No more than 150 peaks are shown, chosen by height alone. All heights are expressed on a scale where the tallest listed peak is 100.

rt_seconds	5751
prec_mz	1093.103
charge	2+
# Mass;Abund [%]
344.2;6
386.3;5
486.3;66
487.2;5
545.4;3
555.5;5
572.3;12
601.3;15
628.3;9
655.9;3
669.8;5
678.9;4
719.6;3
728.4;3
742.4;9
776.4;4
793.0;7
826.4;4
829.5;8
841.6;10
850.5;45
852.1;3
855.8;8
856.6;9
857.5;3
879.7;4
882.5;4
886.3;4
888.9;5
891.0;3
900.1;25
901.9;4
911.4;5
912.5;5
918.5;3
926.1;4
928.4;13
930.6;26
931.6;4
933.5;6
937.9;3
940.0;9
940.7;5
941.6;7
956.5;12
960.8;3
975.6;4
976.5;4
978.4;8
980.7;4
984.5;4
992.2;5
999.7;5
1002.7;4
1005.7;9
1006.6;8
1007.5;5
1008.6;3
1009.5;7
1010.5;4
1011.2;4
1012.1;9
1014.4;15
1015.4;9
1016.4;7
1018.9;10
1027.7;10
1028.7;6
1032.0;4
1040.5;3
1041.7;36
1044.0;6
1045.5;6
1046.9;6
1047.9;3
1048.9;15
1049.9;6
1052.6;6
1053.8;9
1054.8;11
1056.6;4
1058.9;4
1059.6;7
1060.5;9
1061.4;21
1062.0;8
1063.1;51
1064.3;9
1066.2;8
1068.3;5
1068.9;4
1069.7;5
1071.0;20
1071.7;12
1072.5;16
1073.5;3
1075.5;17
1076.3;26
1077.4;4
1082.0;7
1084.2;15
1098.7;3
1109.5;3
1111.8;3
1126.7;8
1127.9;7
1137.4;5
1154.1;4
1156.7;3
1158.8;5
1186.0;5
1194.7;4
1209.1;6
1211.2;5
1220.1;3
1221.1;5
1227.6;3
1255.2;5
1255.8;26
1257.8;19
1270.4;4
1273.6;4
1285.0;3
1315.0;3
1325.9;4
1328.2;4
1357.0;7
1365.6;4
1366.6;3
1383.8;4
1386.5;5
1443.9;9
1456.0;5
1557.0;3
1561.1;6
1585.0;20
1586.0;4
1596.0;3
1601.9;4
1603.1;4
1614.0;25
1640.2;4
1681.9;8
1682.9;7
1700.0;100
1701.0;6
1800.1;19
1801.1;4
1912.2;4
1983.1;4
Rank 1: [+229.1629]-RGEK[+42.0106]GEVVETVEDVIVR (confidence 0.99)
Modifications: a TMT 6/10/11-plex tag on the N-terminus and acetylation on K4
Chemical formula: C91[13C]4H162N25[15N]O32
Intensity explained: 45%
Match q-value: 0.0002
From protein: Bromodomain-containing protein 8 (BRD8, Q9H0E9)
Protein positions: 82-98
Organism: Homo sapiens
Neutral mass: 2184.191 Da
Order not fixed by the main ion series: G2-E3, G5-E6, V16-R17
Fragment matches: [(386.3, "b1"), (486.3, "y4"), (487.2, "y4 iso1"), (555.5, "b3-NH3"), (572.3, "b3"), (601.3, "y5"), (742.4, "b4"), (829.5, "y7"), (850.5, "b13(2+)"), (900.1, "b14(2+)"), (911.4, "b6-NH3"), (928.4, "b6"), (930.6, "y8"), (931.6, "y8 iso1"), (999.7, "a7"), (1027.7, "b7"), (1028.7, "b7 iso1"), (1041.7, "y9-H2O"), (1059.6, "y9"), (1084.2, "precursor-H2O(2+)"), (1126.7, "b8"), (1158.8, "y10"), (1255.8, "b9"), (1257.8, "y11"), (1357.0, "b10"), (1443.9, "y13"), (1456.0, "b11"), (1585.0, "b12"), (1586.0, "b12 iso1"), (1596.0, "y14-H2O"), (1614.0, "y14"), (1681.9, "b13-H2O"), (1700.0, "b13"), (1701.0, "b13 iso1"), (1800.1, "y16"), (1801.1, "y16 iso1"), (1912.2, "b15")]

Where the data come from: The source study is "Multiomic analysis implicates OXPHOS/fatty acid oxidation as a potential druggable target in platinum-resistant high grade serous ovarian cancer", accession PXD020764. Material from Homo sapiens was analysed. Digestion enzyme: trypsin. These are CID spectra acquired on Orbitrap Fusion. Low-resolution MS/MS; allow 0.5 m/z on fragment masses.